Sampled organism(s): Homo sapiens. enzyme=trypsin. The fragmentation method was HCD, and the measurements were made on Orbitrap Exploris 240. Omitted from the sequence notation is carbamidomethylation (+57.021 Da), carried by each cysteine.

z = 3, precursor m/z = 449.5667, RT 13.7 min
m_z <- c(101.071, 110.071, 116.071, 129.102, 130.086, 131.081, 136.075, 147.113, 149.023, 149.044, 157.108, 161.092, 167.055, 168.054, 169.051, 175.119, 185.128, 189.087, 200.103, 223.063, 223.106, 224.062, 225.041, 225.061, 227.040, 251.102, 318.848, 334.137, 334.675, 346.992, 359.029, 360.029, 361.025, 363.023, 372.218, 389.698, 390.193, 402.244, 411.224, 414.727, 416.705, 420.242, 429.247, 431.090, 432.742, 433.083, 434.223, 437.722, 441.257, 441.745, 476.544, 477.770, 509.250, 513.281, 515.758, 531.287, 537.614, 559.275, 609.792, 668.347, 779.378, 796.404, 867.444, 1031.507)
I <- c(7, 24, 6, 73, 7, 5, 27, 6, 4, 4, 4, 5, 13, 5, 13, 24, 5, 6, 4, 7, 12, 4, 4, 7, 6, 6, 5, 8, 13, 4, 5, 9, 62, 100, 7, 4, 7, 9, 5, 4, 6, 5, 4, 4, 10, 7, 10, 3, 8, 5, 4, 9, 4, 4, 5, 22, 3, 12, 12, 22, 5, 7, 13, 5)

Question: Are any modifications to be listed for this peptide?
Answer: Yes, it has deamidation on Q8.

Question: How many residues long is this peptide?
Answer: Residues: 11.

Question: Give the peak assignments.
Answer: y1 (175.119); y3 (402.244); y4 (531.287); y5 (668.347); y5²⁺ (334.675); y6 (796.404); y7 (867.444); y7²⁺ (434.223); y8²⁺ (515.758); y9²⁺ (559.275); y10²⁺ (609.792); y1-H2O (157.108); y4-H2O (513.281); y6-NH3 (779.378); y6-NH3²⁺ (390.193); Imm-Q (101.071); Imm-H (110.071); Imm-Y (136.075)

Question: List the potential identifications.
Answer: KTSYAQHQ(deam)QVR - 0.98